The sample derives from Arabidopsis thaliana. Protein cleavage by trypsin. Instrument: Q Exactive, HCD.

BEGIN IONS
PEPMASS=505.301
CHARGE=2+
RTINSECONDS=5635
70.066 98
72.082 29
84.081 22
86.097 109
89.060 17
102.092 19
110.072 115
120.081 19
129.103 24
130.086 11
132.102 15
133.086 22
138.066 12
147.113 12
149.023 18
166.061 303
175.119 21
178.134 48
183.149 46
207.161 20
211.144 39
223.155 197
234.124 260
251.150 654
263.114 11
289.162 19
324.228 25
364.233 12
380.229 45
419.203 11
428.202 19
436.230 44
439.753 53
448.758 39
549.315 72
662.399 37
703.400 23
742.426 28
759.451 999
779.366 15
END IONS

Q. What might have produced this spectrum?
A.
1. LHPILFGGR - confident

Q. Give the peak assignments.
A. 70.066 immonium P, 86.097 immonium L/I, 110.072 immonium H, 120.081 immonium F, 175.119 y1, 183.149 internal-PI-CO, 211.144 internal-PI, 223.155 a2, 251.150 b2, 289.162 y3, 324.228 internal-PIL, 380.229 y7 2+, 419.203 y4-NH3, 436.230 y4, 448.758 y8 2+, 549.315 y5, 662.399 y6, 742.426 y7-NH3, 759.451 y7

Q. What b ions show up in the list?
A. b2.

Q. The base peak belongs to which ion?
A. mz=759.451; ion=y7; description=the last 7 residues (PILFGGR), charge 1+